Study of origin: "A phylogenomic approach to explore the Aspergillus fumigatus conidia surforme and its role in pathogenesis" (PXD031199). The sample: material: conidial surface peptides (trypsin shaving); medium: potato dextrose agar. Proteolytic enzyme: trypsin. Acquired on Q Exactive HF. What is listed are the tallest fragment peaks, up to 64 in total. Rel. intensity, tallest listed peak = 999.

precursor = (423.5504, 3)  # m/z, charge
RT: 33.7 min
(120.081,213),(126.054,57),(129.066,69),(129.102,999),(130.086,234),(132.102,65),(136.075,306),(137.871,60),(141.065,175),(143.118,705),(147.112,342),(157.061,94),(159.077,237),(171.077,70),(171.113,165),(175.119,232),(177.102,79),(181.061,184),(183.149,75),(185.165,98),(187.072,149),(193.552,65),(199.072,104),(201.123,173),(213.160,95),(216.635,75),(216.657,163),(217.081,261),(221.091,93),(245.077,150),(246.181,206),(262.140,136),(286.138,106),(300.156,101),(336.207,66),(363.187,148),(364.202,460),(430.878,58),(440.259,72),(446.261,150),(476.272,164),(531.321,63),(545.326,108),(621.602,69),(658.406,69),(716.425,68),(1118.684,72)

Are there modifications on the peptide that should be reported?
No, none to report.

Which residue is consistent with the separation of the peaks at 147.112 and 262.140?
Observed 115.028, residue mass 115.027, matched to aspartate (D).

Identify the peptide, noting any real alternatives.
1. GIDESYKITDK 0.99

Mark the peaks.
y1-H2O+: 129.102
y1-NH3+: 130.086
Y immonium: 136.075
a2+: 143.118
y1+: 147.112
b2+: 171.113
y2+: 262.140
b3+: 286.138
y3+: 363.187
y4+: 476.272

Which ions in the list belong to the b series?
b2 and b3.

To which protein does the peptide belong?
Protein vip1 (Aud_000979, A0A8H3XNB1, Aspergillus udagawae), residues 166 to 176; the same sequence is also encoded elsewhere (other genes: 2).

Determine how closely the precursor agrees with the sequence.
The error is -0.2 ppm relative to the theoretical m/z of 423.5505.